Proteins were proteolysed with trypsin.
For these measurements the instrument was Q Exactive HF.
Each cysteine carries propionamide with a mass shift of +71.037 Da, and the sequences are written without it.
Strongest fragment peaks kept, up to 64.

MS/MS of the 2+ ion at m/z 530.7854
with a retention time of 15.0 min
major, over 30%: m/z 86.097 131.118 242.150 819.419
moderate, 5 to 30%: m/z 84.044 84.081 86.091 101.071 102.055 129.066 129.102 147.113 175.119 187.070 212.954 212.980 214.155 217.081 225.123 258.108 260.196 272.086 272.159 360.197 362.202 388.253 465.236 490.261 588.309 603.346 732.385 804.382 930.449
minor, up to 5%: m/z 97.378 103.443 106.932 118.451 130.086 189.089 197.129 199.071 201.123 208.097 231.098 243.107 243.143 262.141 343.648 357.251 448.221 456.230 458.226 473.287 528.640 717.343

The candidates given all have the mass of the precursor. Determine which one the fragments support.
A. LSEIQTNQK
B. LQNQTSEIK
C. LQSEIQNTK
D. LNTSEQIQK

Choice C, LQSEIQNTK. b and y ion matches: 3 for A, 4 for B, 8 for C and 3 for D.

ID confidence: 0.99
Ions assigned: 84.044 [imm. E-H2O], 84.081 [imm. K-NH3], 86.097 [imm. L/I], 101.071 [imm. Q], 102.055 [imm. E], 129.102 [y1-H2O], 130.086 [y1-NH3], 147.113 [y1], 189.089 [internal-SE-CO], 199.071 [internal-SE-H2O], 214.155 [a2], 217.081 [internal-SE], 225.123 [b2-NH3], 242.150 [b2], 243.107 [internal-QN], 362.202 [y3], 458.226 [b4], 465.236 [y8-H2O++], 490.261 [y4], 603.346 [y5], 732.385 [y6], 819.419 [y7], 930.449 [y8-NH3]
Likely interfering peptide: AGESEDLANR (2+, m/z 531.25): 129.066 [b2], 175.119 [y1], 258.108 [b3], 360.197 [y3], 588.309 [y5], 804.382 [y7]